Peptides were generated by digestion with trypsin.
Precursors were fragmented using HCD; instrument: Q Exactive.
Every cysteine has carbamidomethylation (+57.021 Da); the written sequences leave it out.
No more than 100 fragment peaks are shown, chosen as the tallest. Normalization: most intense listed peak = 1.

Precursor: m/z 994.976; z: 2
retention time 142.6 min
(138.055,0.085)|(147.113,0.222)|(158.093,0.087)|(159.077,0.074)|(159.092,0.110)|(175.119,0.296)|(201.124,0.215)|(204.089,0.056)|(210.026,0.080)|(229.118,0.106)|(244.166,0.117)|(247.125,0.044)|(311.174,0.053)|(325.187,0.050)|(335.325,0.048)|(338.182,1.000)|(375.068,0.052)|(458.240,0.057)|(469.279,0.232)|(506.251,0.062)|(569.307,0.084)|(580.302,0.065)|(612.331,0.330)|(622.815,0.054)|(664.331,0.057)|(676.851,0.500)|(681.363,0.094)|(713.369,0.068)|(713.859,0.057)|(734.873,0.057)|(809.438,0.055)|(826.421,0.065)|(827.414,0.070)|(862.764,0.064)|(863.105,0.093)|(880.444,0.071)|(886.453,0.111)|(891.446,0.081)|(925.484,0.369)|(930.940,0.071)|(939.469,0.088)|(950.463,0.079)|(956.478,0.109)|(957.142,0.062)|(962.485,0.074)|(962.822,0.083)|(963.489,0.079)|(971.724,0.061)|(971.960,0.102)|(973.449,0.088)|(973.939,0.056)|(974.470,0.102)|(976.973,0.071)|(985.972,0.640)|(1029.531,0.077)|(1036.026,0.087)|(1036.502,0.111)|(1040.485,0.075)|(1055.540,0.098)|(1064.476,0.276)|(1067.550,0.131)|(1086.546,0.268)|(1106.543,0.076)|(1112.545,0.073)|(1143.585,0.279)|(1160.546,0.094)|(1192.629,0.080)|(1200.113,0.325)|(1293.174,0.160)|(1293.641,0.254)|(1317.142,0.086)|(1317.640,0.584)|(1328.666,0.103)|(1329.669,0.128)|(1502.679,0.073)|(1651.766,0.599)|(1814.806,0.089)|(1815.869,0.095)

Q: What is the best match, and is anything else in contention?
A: (+42.01)-SGFSSEERAAPFTLEYR
Match confidence: confident, 99%

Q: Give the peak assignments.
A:
158.093	y1-NH3
159.077	a2
175.119	y1
338.182	y2
580.302	y4
612.331	y10(2+)
664.331	y5-NH3
676.851	y11(2+)
681.363	y5
925.484	y7
985.972	precursor-H2O(2+)
1064.476	b10
1067.550	y9
1651.766	b15
1814.806	b16

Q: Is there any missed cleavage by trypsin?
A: 1, C-terminal to R8.